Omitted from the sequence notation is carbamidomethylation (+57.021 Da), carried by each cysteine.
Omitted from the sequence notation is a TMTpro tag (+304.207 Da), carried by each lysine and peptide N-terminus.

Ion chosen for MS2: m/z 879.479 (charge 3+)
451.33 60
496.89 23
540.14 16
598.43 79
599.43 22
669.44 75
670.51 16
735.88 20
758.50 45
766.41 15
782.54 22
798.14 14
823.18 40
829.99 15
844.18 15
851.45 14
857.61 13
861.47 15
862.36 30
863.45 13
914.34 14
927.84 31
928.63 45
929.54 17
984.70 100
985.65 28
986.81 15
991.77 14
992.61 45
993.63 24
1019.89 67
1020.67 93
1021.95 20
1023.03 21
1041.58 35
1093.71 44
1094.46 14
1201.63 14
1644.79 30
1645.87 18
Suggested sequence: YFLEALCGQEEPLLAFK (0.99)
Modifications: only the fixed ones; Formula: C111[13C]14H192N22[15N]4O33S; Calculated monoisotopic mass: 2635.4217 Da; Share of listed intensity explained: 67%; Backbone bonds with an ion: 9 of 16; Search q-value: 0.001; From protein: Telomerase-binding protein EST1A (SMG6, Q86US8); Species: Homo sapiens; Neutral mass: 2635.415 Da
Peak identities:
451.33 60 y1
496.89 23 y6(2+)
540.14 16 none
598.43 79 y2
599.43 22 y2 13C
669.44 75 y3
670.51 16 y3 13C
735.88 20 none
758.50 45 b10(2+)
766.41 15 none
782.54 22 y4
798.14 14 none
823.18 40 b11(2+)
829.99 15 none
844.18 15 none
851.45 14 none
857.61 13 b4
861.47 15 none
862.36 30 b12-H2O(2+)
863.45 13 none
914.34 14 none
927.84 31 b13(2+)
928.63 45 none
929.54 17 none
984.70 100 b14(2+)
985.65 28 none
986.81 15 none
991.77 14 none
992.61 45 y6
993.63 24 y6 13C
1019.89 67 b15(2+)
1020.67 93 none
1021.95 20 none
1023.03 21 none
1041.58 35 b6
1093.71 44 b16(2+)
1094.46 14 none
1201.63 14 b7
1644.79 30 b11
1645.87 18 b11 13C

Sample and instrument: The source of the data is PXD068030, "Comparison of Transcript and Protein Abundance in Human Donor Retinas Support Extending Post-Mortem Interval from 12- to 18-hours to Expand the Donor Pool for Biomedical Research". Sample from Homo sapiens. The sample: material: retina (macular punch inferior to fovea); mixed in multiplex: post-mortem interval 12 h and 18 h, 7 donors; fraction: high pH fraction 33% acetonitrile. Cleavage enzyme: trypsin. Which instrument and fragmentation? Orbitrap Eclipse and CID. Fragments were measured at unit resolution, so match them within 0.5 m/z.